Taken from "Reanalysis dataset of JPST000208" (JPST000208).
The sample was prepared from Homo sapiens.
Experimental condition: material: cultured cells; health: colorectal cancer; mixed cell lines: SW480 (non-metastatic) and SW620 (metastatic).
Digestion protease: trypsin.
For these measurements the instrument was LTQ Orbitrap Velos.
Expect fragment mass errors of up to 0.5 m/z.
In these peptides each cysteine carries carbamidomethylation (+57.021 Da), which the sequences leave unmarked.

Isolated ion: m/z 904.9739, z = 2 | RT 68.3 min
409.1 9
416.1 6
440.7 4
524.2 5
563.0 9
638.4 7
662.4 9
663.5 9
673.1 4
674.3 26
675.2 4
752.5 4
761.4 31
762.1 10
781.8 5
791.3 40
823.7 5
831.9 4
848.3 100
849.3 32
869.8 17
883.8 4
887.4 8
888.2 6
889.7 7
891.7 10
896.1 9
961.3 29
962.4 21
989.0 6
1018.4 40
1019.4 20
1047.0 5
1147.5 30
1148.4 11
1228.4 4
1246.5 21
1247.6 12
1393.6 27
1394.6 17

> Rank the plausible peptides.
1. TWKFVEGLPINDFSR - 99%

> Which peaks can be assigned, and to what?
y7	848.3
y9	1018.4
b6	791.3
y7 isotope	849.3
y13++	761.4
y10	1147.5
y8 or b8	961.3
y12	1393.6
y11	1246.5
y9 isotope	1019.4
y12 isotope	1394.6
y11 isotope	1247.6
y10 isotope	1148.4
y3	409.1
b4	563.0
b5	662.4
precursor-H2O++	896.1
b3	416.1
y4	524.2
y13-H2O++	752.5